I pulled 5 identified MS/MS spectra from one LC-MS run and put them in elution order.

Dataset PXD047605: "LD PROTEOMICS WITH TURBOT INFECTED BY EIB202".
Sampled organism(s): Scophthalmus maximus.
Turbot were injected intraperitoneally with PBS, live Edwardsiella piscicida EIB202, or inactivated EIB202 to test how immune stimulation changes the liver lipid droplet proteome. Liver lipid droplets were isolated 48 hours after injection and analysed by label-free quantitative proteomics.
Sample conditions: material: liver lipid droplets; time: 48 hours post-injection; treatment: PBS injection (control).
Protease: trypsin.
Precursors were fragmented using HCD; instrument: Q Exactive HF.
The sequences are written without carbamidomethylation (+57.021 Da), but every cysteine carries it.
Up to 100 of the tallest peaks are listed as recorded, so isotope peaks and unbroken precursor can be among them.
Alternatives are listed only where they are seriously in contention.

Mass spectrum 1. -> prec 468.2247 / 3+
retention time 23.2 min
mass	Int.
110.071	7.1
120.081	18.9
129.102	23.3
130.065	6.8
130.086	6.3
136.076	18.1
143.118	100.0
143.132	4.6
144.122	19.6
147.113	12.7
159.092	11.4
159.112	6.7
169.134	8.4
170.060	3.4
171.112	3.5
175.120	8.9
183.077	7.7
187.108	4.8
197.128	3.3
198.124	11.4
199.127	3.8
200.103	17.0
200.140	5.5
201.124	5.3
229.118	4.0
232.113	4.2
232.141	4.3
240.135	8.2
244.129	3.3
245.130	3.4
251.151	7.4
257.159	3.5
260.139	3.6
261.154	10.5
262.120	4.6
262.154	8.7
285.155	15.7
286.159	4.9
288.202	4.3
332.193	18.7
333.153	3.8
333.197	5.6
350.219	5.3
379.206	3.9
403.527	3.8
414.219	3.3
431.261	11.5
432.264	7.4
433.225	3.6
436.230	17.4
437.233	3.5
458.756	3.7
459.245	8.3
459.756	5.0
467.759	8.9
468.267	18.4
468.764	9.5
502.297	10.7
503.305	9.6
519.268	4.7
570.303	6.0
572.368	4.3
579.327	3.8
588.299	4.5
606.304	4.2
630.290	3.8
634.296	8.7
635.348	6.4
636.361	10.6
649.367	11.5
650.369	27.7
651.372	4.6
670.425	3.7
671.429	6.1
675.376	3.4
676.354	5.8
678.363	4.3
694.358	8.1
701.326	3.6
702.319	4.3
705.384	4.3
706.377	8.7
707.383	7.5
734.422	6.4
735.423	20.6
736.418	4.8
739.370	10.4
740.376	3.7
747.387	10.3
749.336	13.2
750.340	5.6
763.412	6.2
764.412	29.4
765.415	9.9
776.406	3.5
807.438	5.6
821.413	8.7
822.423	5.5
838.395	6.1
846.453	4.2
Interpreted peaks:
y1: 175.120
y2: 232.141
y3: 379.206
y4: 436.230
b2: 251.151
b3: 350.219
b5: 570.303
y5-64: 519.268
y6-64: 606.304
immonium H: 110.071
immonium F: 120.081
immonium Y: 136.076
y4 iso1: 437.233
What it could be:
- IHVYGYSM[Oxidation]GFGR, probability 0.90
Calculated mass: 1401.6500 Da
Measured neutral mass: 1401.652 Da

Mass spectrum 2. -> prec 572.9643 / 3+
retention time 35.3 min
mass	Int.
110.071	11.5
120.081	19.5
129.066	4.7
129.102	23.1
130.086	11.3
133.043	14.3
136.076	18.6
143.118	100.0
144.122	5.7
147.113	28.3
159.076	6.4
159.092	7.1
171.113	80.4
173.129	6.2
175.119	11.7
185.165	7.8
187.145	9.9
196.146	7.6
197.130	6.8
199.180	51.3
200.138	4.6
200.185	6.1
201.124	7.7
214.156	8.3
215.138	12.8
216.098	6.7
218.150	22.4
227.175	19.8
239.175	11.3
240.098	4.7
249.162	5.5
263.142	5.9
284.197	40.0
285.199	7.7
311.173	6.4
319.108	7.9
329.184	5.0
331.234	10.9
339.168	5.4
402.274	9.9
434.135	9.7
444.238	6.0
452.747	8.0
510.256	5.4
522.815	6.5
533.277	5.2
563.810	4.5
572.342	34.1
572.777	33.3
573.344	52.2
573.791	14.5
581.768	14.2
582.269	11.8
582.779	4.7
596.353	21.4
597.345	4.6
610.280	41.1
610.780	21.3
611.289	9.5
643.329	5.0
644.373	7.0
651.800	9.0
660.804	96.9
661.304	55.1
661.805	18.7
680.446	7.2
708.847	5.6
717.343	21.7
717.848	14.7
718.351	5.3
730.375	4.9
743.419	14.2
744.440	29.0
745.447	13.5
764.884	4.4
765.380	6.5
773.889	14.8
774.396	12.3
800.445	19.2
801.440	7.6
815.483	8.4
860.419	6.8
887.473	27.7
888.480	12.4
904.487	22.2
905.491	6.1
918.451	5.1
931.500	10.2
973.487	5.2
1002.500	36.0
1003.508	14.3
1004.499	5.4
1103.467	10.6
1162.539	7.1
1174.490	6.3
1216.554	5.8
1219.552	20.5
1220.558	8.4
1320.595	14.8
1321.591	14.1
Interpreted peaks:
y1: 147.113
y2: 218.150
y3: 331.234
y4: 402.274
y6: 596.353
y7: 743.419
y8: 800.445
y9: 887.473
y9^2: 444.238
y10: 1002.500
y11: 1162.539
y11^2: 581.768
y12: 1219.552
y12^2: 610.280
y13: 1320.595
y13^2: 660.804
y14^2: 717.343
y15^2: 773.889
b2: 171.113
b3: 284.197
y1-18: 129.102
y1-17: 130.086
y2-18: 200.138
y2-17: 201.124
y13-18^2: 651.800
y15-18^2: 764.884
y15-17^2: 765.380
a2: 143.118
int TG: 159.076
int IT-28: 187.145
int IT-18: 197.130
int LI-28: 199.180
int IT: 215.138
int LI: 227.175
int TGC: 319.108
int TGCD: 434.135
immonium H: 110.071
immonium F: 120.081
immonium C(cam): 133.043
a2 iso1: 144.122
int LI-28 iso1: 200.185
b3 iso1: 285.199
y11^2 iso1: 582.269
y12^2 iso1: 610.780
y13^2 iso1: 661.304
y13^2 iso2: 661.805
y14^2 iso1: 717.848
y14^2 iso2: 718.351
y15^2 iso1: 774.396
y9 iso1: 888.480
y10 iso1: 1003.508
y12 iso1: 1220.558
y13 iso1: 1321.591
What it could be:
- AVLITGCDSGFGHALAK, probability 0.99
Calculated mass: 1715.8665 Da
Measured neutral mass: 1715.871 Da

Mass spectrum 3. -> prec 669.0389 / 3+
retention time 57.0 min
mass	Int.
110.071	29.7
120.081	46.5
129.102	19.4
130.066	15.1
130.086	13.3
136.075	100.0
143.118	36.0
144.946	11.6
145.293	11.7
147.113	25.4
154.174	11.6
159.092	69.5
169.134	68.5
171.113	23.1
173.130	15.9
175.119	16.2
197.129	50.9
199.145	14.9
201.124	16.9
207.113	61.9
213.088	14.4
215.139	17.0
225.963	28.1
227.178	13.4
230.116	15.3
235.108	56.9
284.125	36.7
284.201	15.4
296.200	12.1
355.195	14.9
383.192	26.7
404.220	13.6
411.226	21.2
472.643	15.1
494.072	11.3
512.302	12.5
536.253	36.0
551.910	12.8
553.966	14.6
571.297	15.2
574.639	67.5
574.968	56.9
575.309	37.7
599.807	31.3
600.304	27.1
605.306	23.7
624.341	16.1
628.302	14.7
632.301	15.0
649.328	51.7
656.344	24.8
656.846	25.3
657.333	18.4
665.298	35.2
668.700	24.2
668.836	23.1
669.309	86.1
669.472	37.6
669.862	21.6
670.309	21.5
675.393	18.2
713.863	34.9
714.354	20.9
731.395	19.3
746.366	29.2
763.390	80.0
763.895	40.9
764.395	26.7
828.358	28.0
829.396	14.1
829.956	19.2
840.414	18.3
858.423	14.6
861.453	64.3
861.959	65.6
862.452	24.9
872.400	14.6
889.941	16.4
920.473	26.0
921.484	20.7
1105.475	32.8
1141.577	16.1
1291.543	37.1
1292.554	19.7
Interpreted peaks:
y1: 175.119
y4: 512.302
y6: 746.366
y10: 1141.577
y10^2: 571.297
y11^2: 599.807
y12^2: 656.344
y13^2: 713.863
y14^2: 763.390
y16^2: 861.453
y16^3: 574.639
b2: 171.113
b3: 284.201
y14-64^2: 731.395
a2: 143.118
int PVV: 296.200
int PVVD: 411.226
immonium H: 110.071
y11^2 iso1: 600.304
y12^2 iso1: 656.846
y14^2 iso1: 763.895
y14^2 iso2: 764.395
y16^2 iso1: 861.959
What it could be:
- LGIPVVDIGGPQLSM[Oxidation]HSIR, probability 0.90
Calculated mass: 2004.0826 Da
Measured neutral mass: 2004.095 Da

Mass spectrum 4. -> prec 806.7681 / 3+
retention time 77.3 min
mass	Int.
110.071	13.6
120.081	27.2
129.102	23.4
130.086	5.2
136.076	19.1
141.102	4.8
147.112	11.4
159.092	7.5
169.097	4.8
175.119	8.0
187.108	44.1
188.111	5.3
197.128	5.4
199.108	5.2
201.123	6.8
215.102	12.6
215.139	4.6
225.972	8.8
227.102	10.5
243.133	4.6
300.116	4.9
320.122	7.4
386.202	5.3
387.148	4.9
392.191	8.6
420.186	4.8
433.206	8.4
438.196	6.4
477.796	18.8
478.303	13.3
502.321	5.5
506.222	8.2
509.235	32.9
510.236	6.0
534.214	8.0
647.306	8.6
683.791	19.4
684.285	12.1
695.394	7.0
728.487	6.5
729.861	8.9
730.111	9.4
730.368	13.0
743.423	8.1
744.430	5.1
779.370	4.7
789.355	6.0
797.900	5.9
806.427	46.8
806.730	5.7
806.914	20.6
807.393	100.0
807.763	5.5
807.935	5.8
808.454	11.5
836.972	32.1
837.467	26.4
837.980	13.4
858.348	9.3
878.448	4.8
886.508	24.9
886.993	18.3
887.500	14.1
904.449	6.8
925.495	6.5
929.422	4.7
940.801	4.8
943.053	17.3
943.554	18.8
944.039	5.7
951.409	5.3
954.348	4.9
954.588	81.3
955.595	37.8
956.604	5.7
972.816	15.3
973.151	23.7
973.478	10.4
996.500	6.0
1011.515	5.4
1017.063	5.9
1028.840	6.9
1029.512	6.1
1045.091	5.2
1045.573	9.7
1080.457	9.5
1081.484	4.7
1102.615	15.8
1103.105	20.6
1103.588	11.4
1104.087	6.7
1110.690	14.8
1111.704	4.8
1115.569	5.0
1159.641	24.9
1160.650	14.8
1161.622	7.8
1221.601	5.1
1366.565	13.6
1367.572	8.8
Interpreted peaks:
y1: 147.112
y10: 1159.641
y15^2: 808.454
y16^2: 836.972
y17^2: 886.508
y18^2: 943.053
y20^2: 1045.091
y21^2: 1102.615
b2: 215.102
b4: 387.148
b5: 534.214
b6: 647.306
y1-18: 129.102
y1-17: 130.086
y2-17: 201.123
y9-17: 1045.573
a2: 187.108
a5: 506.222
int DGF: 320.122
int DGFL: 433.206
immonium F: 120.081
a2 iso1: 188.111
y16^2 iso1: 837.467
y18^2 iso1: 943.554
y10 iso1: 1160.650
What it could be:
- DVDGFLVGGASLKPEFVEIINAK, probability 0.90
Calculated mass: 2417.2842 Da
Protein match: Triosephosphate isomerase (tpi1b, A0A8D3D8F6)
Measured neutral mass: 2417.282 Da

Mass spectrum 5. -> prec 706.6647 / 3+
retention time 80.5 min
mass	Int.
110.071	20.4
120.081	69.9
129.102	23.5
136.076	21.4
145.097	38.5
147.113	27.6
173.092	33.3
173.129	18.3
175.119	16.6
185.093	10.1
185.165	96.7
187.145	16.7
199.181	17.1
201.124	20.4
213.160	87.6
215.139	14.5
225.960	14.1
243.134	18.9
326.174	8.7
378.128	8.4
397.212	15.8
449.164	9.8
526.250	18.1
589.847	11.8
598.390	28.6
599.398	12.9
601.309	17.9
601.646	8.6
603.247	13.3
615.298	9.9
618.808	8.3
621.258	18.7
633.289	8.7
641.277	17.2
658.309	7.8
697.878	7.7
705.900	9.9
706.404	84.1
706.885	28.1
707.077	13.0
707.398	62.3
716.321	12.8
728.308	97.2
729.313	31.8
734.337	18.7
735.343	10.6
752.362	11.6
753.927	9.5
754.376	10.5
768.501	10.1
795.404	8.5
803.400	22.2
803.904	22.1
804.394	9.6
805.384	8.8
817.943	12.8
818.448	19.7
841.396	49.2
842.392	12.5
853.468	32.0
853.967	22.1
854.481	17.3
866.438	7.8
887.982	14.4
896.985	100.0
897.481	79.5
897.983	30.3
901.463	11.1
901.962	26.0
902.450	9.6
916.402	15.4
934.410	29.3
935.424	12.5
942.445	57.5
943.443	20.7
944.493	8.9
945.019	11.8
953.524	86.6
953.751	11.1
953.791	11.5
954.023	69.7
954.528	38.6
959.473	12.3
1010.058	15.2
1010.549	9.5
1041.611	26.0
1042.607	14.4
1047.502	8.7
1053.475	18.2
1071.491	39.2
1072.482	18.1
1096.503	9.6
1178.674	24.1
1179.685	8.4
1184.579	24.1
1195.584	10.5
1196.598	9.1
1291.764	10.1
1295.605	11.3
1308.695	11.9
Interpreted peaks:
y1: 147.113
y3: 397.212
y4: 526.250
y5: 641.277
y6: 728.308
y7: 841.396
y8: 942.445
y9: 1071.491
y10: 1184.579
b2: 173.092
b6: 621.258
b7: 734.337
b8: 805.384
b9: 934.410
b10: 1047.502
y1-18: 129.102
y9-18: 1053.475
y11-18: 1295.605
b6-18: 603.247
b7-18: 716.321
b9-18: 916.402
a2: 145.097
int FDD: 378.128
int AFDD: 449.164
immonium F: 120.081
immonium Y: 136.076
y6 iso1: 729.313
b7 iso1: 735.343
y7 iso1: 842.392
y8 iso1: 943.443
What it could be:
- TAFDDAIAELETLSDESYK, probability 0.99
Calculated mass: 2116.9688 Da
Protein match: Tyrosine 3-monooxygenase/tryptophan 5-monooxygenase activation protein zeta (LOC118299036, A0A2U9AZT9)
Measured neutral mass: 2116.972 Da